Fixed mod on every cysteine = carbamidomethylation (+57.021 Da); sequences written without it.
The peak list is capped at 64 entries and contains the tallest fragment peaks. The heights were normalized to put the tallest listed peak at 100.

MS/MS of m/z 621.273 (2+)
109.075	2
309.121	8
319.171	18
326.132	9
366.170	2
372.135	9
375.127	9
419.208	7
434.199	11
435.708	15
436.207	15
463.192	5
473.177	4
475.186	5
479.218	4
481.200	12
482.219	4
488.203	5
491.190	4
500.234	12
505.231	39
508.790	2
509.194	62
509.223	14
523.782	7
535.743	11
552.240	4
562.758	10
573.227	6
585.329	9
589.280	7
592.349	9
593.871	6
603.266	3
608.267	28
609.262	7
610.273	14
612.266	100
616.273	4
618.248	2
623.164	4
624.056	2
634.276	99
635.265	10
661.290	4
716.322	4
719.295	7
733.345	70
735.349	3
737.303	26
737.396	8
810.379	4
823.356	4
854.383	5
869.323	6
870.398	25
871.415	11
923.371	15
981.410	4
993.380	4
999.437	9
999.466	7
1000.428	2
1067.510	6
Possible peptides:
1. [+42.0106]-EAEHVEADSGR: 90%
PTMs: acetylation on the N-terminus; Molecular formula: C49H76N16O22; Share of listed intensity explained: 71%; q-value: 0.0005; Observed mass: 1240.531 Da
What each peak is:
109.075	2 "n/a"
309.121	8 "n/a"
319.171	18 "y3"
326.132	9 "n/a"
366.170	2 "n/a"
372.135	9 "b3"
375.127	9 "n/a"
419.208	7 "n/a"
434.199	11 "y4"
435.708	15 "y8++"
436.207	15 "y8++ 13C"
463.192	5 "n/a"
473.177	4 "n/a"
475.186	5 "n/a"
479.218	4 "n/a"
481.200	12 "a4"
482.219	4 "n/a"
488.203	5 "y5-NH3"
491.190	4 "b4-H2O"
500.234	12 "y9++"
505.231	39 "y5"
508.790	2 "n/a"
509.194	62 "b4"
509.223	14 "n/a"
523.782	7 "n/a"
535.743	11 "y10++"
552.240	4 "n/a"
562.758	10 "n/a"
573.227	6 "n/a"
585.329	9 "n/a"
589.280	7 "n/a"
592.349	9 "n/a"
593.871	6 "n/a"
603.266	3 "n/a"
608.267	28 "b5"
609.262	7 "n/a"
610.273	14 "n/a"
612.266	100 "prec-H2O++"
616.273	4 "y6-H2O"
618.248	2 "n/a"
623.164	4 "n/a"
624.056	2 "n/a"
634.276	99 "y6"
635.265	10 "n/a"
661.290	4 "n/a"
716.322	4 "y7-NH3"
719.295	7 "b6-H2O"
733.345	70 "y7"
735.349	3 "n/a"
737.303	26 "b6"
737.396	8 "n/a"
810.379	4 "n/a"
823.356	4 "n/a"
854.383	5 "n/a"
869.323	6 "n/a"
870.398	25 "y8"
871.415	11 "n/a"
923.371	15 "b8"
981.410	4 "n/a"
993.380	4 "n/a"
999.437	9 "y9"
999.466	7 "n/a"
1000.428	2 "n/a"
1067.510	6 "n/a"

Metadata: Species: Homo sapiens. Immunoprecipitation coupled to mass spectrometry was used to find proteins interacting with Golm1 (GP73). A high-affinity anti-Golm1 monoclonal antibody or control IgG was used to pull down proteins from human cell line lysates, and proteins enriched in or exclusive to the Golm1 pull-down were considered putative partners. Sample conditions: strain: HIEC-6; treatment: control IgG pull-down; extract: immunoprecipitation. Protease used: trypsin. Mass spectrometer: Bruker Daltonics timsTOF series.